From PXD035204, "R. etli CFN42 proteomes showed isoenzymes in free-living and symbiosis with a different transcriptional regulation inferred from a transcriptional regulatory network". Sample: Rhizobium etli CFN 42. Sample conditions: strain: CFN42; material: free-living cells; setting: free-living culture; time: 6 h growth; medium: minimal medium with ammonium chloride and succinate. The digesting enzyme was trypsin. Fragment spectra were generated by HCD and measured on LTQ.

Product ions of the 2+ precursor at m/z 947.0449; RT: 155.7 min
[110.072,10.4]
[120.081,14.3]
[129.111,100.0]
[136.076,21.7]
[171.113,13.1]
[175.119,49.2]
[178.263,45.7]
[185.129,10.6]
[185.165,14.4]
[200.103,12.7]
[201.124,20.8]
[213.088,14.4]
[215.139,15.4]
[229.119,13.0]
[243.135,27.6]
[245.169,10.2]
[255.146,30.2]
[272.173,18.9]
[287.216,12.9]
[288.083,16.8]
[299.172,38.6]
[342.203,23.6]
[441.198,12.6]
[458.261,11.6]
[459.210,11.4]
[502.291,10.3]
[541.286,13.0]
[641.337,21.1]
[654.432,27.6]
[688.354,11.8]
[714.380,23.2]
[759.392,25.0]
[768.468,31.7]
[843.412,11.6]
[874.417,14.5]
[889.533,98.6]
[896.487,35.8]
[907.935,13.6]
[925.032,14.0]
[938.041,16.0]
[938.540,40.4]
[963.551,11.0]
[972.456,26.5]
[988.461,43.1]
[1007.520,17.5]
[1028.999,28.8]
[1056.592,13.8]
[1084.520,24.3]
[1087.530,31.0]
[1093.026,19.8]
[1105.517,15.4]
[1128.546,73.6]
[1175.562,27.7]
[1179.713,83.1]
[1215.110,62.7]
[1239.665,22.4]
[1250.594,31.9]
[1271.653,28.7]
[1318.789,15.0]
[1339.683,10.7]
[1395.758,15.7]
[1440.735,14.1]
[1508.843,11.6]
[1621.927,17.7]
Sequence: DLETVRPIVSEVGLLPR
Assignment confidence: firm, 99%
Next best: nothing close
PTMs: none | Monoisotopic mass: 1892.0731 Da | Cleavages seen: 10 of 16 | Organism: Rhizobium etli | Order taken from the database: V5-R6, P7-E11, V12-G13
Identified fragments:
ion	m/z
y1	175.12
a2	201.12
b2	229.12
y2-NH3	255.15
y2	272.17
b4-H2O	441.20
b4	459.21
y6	654.43
b6	714.38
y14++	768.47
y16++	889.53
prec-H2O++	938.04
prec-NH3++	938.54
y11	1179.71
b11	1239.67
y12-NH3	1318.79
b13	1395.76
b14	1508.84
b15	1621.93